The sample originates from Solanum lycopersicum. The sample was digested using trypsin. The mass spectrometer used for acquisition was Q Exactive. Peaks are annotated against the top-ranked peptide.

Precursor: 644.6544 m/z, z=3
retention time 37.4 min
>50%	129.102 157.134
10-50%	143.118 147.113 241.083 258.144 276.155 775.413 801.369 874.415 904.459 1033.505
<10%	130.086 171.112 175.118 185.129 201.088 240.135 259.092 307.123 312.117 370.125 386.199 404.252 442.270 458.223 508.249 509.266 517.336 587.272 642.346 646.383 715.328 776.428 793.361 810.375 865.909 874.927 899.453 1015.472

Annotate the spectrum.
* 147.11 = y1
* 276.16 = y2
* 404.25 = y3
* 517.34 = y4
* 646.38 = y5
* 775.41 = y6
* 904.46 = y7
* 1033.51 = y8
* 810.38 = y13^2
* 874.42 = y14^2
* 185.13 = b2
* 442.27 = b4
* 642.35 = b6
* 386.20 = b7^2
* 899.45 = b8
* 129.10 = y1-H2O
* 130.09 = y1-NH3
* 258.14 = y2-H2O
* 508.25 = y8-H2O^2
* 801.37 = y13-H2O^2
* 865.91 = y14-NH3^2
* 157.13 = a2
* 201.09 = EA internal
* 241.08 = EE-H2O internal
* 259.09 = EE internal
* 458.22 = KEAE internal

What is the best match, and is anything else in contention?
1) AIKEAEEQEEEELKEK (very high, 99%)

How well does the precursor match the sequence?
The theoretical value, m/z 644.6530, yields a relative error of +2.2 ppm.

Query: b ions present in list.
b2, b4, b6, b7 and b8.

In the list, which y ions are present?
y1, y2, y3, y4, y5, y6, y7, y8, y13 and y14.